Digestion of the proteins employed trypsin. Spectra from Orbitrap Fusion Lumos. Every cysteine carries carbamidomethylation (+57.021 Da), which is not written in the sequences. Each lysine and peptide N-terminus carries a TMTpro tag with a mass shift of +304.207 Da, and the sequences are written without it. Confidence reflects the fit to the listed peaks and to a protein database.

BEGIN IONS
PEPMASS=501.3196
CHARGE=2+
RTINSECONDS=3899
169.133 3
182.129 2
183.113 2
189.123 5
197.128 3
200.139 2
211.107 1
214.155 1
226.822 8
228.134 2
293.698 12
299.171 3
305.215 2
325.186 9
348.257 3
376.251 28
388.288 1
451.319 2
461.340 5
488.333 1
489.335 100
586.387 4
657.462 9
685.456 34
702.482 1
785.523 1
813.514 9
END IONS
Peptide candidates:
1) AIPVQVA (prob. 0.95)
Chemical formula: C40[13C]7H81N9[15N]2O12; Precursor mass error: +0.5 ppm; Cleavages seen: 5 of 6; Measured neutral mass: 1000.625 Da
Assigned peaks: 489.335 [b2], 685.456 [b4], 376.251 [b1], 657.462 [a4], 813.514 [b5], 325.186 [internal PVQ], 461.340 [a2], 189.123 [y2], 586.387 [b3], 169.133 [internal PV-28], 348.257 [a1], 197.128 [internal PV], 299.171 [y3-18], 200.139 [internal VQ-28], 305.215 [whole tag], 228.134 [internal VQ], 785.523 [a5]